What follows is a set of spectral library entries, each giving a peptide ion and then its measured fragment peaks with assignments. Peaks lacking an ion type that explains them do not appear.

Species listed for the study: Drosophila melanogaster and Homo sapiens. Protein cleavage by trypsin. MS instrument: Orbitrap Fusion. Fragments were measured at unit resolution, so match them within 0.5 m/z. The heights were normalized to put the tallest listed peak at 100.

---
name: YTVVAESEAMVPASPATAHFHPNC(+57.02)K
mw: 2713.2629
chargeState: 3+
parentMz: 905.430
ms2:
  767.90: 100.00  # y14^2
  346.10: 52.69  # b3-H2O
  518.18: 52.69  # y4
  817.45: 44.48  # y15^2 or y23^3
  247.05: 44.38  # b2-H2O
  683.78: 26.81  # y12^2
  364.12: 19.26  # b3
  265.10: 17.63  # b2
  129.06: 15.70  # y1-H2O
  136.07: 14.93  # Y immonium
  463.13: 14.54  # b4
  918.51: 12.50  # y17^2
  1279.50: 12.27  # y11
  939.36: 10.65  # y7
  519.23: 9.46  # y4 iso1
  882.79: 9.41  # y16^2
ID confidence: 0.99

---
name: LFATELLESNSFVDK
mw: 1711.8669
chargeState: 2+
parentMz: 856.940
ms2:
  233.20: 100.00  # a2
  261.15: 84.72  # b2
  925.32: 79.83  # y8
  1038.39: 76.61  # y9
  1039.38: 57.57  # y9 iso1
  796.28: 54.35  # y7
  262.15: 49.46  # y2
  120.14: 47.36  # F immonium
  926.29: 43.99  # y8 iso1
  1151.48: 41.48  # y10
  1152.44: 35.25  # y10 iso1
  332.19: 29.25  # b3
  797.31: 28.22  # y7 iso1
  415.23: 27.93  # b4-H2O
  361.21: 23.47  # y3
  544.26: 20.75  # b5-H2O
  709.25: 20.73  # y6
  344.17: 20.72  # y3-NH3
  595.26: 20.50  # y5
  508.23: 19.40  # y4
  657.28: 18.70  # b6-H2O
  562.24: 18.38  # b5
  675.32: 17.05  # b6
  147.16: 15.12  # y1
  433.25: 12.19  # b4
  129.16: 11.05  # y1-H2O
  243.16: 11.02  # b2-H2O
  534.22: 10.90  # a5
  1280.49: 10.88  # y11
  647.30: 10.58  # a6
  710.32: 9.63  # y6 iso1
  779.32: 9.38  # y7-NH3
  658.30: 9.06  # b6-H2O iso1
  416.22: 8.70  # b4-H2O iso1
  596.28: 8.55  # y5 iso1
  1453.57: 8.26  # y13 iso1
  1452.57: 7.80  # y13
  778.28: 7.47  # y7-H2O
  676.27: 7.36  # b6 iso1
  509.25: 7.32  # y4 iso1
  760.33: 6.61  # a7
  1381.51: 6.08  # y12
ID confidence: 0.99

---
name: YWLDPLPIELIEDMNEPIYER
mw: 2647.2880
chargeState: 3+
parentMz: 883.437
ms2:
  677.17: 100.00  # y5
  920.07: 88.28  # y7
  136.09: 86.34  # Y immonium
  1051.28: 74.01  # y8
  1166.27: 71.50  # y9
  350.02: 65.55  # b2
  466.96: 60.40  # y3
  578.03: 54.05  # b4
  806.25: 53.96  # y6
  1052.41: 53.44  # y8 iso1
  175.04: 47.18  # y1
  303.97: 37.40  # y2
  986.26: 35.86  # b16^2
  648.19: 34.10  # y10^2
ID confidence: 0.99